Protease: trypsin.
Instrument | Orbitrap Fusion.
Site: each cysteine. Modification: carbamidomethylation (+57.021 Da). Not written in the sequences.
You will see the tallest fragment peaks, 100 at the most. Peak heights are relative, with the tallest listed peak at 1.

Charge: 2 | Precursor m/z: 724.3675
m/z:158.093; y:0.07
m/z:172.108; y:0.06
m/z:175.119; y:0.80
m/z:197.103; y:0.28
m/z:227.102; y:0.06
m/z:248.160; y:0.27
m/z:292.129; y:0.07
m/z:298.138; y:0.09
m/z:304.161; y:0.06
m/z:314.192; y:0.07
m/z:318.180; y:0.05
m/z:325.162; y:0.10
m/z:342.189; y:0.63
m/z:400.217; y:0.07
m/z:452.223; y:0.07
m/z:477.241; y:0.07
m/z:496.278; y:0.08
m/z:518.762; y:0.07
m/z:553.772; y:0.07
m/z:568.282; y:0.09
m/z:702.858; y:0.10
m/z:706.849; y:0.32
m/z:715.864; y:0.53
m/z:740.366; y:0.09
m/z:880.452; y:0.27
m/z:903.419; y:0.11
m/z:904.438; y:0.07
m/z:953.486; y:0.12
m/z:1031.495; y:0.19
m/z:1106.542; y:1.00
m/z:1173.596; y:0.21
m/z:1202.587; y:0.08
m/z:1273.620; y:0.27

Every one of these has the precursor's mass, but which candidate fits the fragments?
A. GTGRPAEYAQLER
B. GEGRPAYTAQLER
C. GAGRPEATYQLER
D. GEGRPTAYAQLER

C, that is, GAGRPEATYQLER. Matches (b and y ions) = 6 for A, 8 for B, 12 for C and 6 for D.

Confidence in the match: 99%
Interpreted peaks:
mz,ion
175.119,y1 +R
304.161,y2 +E
880.452,y7
1106.542,y9 +PE
553.772,y9 2+
342.189,b4
568.282,b6 +PE
740.366,b8 +AT
903.419,b9 +Y
452.223,b9 2+
1031.495,b10 +Q
1273.620,b12 +LE
400.217,y3-NH3
325.162,b4-NH3
158.093,a3
314.192,a4
715.864,precursor-NH3 2+
227.102,int. PE
292.129,int. YQ
298.138,int. PEA